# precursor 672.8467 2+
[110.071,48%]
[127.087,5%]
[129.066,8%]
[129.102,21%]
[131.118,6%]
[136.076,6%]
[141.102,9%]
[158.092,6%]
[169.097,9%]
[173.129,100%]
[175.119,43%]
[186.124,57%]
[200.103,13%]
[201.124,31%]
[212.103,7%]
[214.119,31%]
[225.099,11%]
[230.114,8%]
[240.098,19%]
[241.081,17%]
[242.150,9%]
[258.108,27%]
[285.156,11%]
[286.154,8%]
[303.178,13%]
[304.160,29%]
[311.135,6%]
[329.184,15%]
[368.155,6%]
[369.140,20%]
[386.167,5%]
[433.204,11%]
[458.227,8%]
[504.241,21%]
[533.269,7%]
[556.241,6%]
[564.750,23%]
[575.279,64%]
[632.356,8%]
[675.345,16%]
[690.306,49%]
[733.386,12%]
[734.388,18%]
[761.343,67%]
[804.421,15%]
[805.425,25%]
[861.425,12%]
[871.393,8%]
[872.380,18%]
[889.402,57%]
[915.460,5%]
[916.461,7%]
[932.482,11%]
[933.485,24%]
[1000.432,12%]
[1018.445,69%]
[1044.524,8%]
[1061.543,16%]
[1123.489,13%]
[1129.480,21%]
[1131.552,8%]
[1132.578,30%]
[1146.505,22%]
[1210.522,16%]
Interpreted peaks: 186.124: a2; 175.119: y1; 214.119: b2; 804.421: y7; 303.178: y2; 733.386: y6; 285.156: b3; 932.482: y8; 286.154: y2-NH3; 458.227: y8-NH3²⁺; 533.269: y4; 158.092: y1-NH3; 915.460: y8-NH3
Top candidate: NVAQQASLTEQR
Match probability: 99%
Elemental formula: C54H93N19O21 | Monoisotopic mass: 1343.6793 Da | Cleavages seen: 8 of 11 | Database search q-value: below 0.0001 | From protein: Rap1 GTPase-GDP dissociation stimulator 1 (RAP1GDS1, G1TBU8) | Protein positions: 589-600 | Order not shown by the fragments: N1-V2, S7-L8, T9-E10
Probable second peptide in the scan: SLQEQADAAEER (2+, m/z 673.81): 201.124: b2; 304.160: y2; 329.184: b3; 433.204: y3; 504.241: y4; 575.279: y5; 690.306: y6; 761.343: y7; 889.402: y8; 1018.445: y9; 1146.505: y10

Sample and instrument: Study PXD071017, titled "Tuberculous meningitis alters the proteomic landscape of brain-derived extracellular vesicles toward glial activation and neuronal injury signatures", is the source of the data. Taxonomy: Oryctolagus cuniculus. Recorded for this sample: material: brain-derived extracellular vesicles. The proteins were cleaved with trypsin. Instrument: Orbitrap Exploris 240.